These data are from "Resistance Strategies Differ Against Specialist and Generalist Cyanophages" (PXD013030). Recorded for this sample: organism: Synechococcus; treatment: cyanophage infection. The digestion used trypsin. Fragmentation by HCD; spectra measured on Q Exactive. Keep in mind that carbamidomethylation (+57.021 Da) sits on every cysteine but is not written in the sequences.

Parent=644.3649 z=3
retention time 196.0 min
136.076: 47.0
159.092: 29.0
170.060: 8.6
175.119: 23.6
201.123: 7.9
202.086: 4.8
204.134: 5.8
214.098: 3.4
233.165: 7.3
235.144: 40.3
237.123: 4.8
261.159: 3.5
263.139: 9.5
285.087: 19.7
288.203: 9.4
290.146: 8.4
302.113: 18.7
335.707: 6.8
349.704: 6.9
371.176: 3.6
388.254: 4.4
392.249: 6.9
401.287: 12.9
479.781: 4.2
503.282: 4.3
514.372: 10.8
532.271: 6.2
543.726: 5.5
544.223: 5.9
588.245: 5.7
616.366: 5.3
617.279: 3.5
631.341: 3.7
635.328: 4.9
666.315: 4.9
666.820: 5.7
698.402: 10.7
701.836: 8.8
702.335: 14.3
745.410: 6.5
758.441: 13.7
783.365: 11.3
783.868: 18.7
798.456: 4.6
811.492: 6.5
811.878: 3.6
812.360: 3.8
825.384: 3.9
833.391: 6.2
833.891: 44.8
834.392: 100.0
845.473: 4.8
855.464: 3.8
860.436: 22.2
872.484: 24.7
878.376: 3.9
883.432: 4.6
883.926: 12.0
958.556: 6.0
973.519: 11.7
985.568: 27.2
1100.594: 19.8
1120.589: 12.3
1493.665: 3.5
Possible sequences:
1) KKAPCIIFIDELDAIGK - highly likely
Mods: only the fixed ones
Precursor mass error: +6.8 ppm
Bond coverage: 9 of 16
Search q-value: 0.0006
Residues the ladder does not order: K1-I6, A14-I15, G16-K17
Annotation: y2 204.134; b6^2+ 349.704; y4 388.254; b8^2+ 479.781; y5 503.282; y6 616.366; b6 698.402; y7 745.410; b7 811.492; b15-H2O^2+ 855.464; y8 860.436; b8 958.556; y9 973.519; y10 1120.589